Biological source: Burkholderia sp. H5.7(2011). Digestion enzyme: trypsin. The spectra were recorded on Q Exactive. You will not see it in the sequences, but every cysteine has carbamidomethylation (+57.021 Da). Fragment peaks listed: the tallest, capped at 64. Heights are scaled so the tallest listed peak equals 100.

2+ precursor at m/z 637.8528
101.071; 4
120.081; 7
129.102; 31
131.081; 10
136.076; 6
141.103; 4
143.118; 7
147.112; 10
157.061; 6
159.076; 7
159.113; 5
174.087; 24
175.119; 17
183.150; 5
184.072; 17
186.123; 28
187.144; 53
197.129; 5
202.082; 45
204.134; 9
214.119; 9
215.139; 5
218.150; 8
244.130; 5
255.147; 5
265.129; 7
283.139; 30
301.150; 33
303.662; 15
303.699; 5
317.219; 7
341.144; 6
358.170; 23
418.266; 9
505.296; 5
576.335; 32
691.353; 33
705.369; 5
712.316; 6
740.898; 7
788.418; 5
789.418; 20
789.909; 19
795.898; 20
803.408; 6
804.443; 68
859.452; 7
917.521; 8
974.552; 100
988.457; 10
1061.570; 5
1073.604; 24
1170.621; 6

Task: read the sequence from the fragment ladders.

The precursor is at m/z 637.8528, its charge is 2+, and its neutral mass is 1273.691 Da.

y ladder from the C-terminus, baseline water + proton = 19.018:
y1 147.112: +128.094 = K
y2 204.134: +57.022 = G
y3 317.219: +113.085 = L/I
y4 418.266: +101.047 = T
y5 505.296: +87.030 = S
y6 576.335: +71.039 = A
y7 691.353: +115.018 = D
y8 804.443: +113.090 = L/I
y9 917.521: +113.078 = L/I
y10 974.552: +57.031 = G
y11 1073.604: +99.052 = V
Last y ion to whole peptide (MH+): 201.09 = tentatively N + S, order unknown

b ladder, starting at 1.007 for a proton, read from the N-terminus:
b2 202.082: +201.075 = tentatively N + S, order unknown
b3 301.150: +99.068 = V
b4 358.170: +57.020 = G

From these steps alone: (201.075 Da)VGLLDASTLGK. L is written for L/I.

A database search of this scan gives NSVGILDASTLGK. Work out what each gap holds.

NS accounts for the 201.075 gap (calc. 201.075).
The peptide's calculated mass is 1273.688 Da.

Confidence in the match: almost certain, 99%
Ions assigned: [(129.10, "y1-H2O"), (131.08, "internal AS-CO"), (147.11, "y1"), (159.08, "internal AS"), (174.09, "a2"), (184.07, "b2-H2O"), (186.12, "y2-H2O"), (187.14, "internal TL-CO"), (197.13, "internal TL-H2O"), (202.08, "b2"), (204.13, "y2"), (215.14, "internal TL"), (244.13, "internal SVG"), (283.14, "b3-H2O"), (301.15, "b3"), (317.22, "y3"), (341.14, "b4-NH3"), (358.17, "b4"), (418.27, "y4"), (505.30, "y5"), (576.34, "y6"), (691.35, "y7"), (804.44, "y8"), (917.52, "y9"), (974.55, "y10"), (1073.60, "y11")]